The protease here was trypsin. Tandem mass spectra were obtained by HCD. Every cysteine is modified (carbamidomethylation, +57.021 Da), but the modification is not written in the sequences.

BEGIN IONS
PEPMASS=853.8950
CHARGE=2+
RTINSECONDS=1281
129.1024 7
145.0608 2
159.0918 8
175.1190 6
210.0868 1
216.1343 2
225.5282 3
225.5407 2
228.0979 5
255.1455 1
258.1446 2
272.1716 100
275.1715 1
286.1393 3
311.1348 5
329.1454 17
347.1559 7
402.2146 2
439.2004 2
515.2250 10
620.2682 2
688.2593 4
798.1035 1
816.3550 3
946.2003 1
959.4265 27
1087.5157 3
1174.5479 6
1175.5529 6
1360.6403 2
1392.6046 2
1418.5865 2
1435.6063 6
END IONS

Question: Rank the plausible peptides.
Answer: (carb)-TTTWSKPTMQDDPR
Match probability: 0.90
Other contenders: none

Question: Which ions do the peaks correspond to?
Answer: 145.0608 b1; 159.0918 imm. W; 175.1190 y1; 216.1343 SK internal; 228.0979 b2-18; 255.1455 y2-17; 272.1716 y2; 329.1454 b3-18; 347.1559 b3; 402.2146 WSK internal; 515.2250 b4-18; 620.2682 b5; 688.2593 PTMQDD internal; 959.4265 y8; 1087.5157 y9; 1174.5479 y10; 1175.5529 y10 iso1; 1360.6403 y11; 1418.5865 b12-17; 1435.6063 b12

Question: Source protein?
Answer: E3 ubiquitin-protein ligase NEDD4 (Nedd4, P46935), residues 430 to 443.

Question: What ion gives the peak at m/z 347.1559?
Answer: For m/z 347.1559, the assignment is b3: the first 3 residues (TTT), charge 1+.

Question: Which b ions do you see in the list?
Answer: b1, b3, b5 and b12.